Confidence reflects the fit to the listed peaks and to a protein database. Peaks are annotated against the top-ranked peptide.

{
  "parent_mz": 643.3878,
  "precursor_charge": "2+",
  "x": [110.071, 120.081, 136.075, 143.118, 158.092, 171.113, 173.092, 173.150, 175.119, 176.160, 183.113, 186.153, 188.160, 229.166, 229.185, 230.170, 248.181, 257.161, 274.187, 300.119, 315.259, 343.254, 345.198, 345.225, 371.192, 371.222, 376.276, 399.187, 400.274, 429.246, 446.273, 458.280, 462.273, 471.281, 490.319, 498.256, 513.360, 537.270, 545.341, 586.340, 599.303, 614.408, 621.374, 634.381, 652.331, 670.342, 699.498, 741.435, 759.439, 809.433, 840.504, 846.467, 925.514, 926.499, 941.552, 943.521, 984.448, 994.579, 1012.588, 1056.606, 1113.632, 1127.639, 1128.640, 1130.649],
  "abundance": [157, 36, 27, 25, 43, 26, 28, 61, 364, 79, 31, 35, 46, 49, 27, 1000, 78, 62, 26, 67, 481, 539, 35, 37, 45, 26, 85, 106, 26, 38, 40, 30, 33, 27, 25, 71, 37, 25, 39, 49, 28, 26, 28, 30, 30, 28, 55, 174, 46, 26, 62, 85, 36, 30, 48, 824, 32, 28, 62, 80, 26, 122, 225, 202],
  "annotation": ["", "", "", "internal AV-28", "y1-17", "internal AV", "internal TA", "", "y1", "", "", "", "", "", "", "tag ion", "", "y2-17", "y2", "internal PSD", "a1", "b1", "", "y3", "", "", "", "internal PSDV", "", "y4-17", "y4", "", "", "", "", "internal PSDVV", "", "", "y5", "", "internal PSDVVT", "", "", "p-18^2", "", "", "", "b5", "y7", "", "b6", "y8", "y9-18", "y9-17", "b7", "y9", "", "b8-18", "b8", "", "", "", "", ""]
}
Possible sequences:
1. (+229.16)-LPSDVVTAVR (confidence 99%)
Mods: a TMT 6/10/11-plex tag on the N-terminus
Elemental formula: C54[13C]4H101N14[15N]O17
Monoisotopic mass: 1284.7604 Da
Precursor mass error: +0.5 ppm
Matched intensity: 70%
Observed mass: 1284.761 Da
Order taken from the database: D4-V5

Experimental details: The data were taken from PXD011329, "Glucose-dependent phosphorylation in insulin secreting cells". Sample from Rattus norvegicus. Sample conditions: strain: INS-1E; material: cell lysate; medium: Krebs-Ringer bicarbonate HEPES buffer; multiplexed conditions: high glucose 16.7 mM and low glucose 2.5 mM at 5, 30 and 60 min. The enzyme used for digestion was trypsin. Acquisition instrument: LTQ Orbitrap Elite.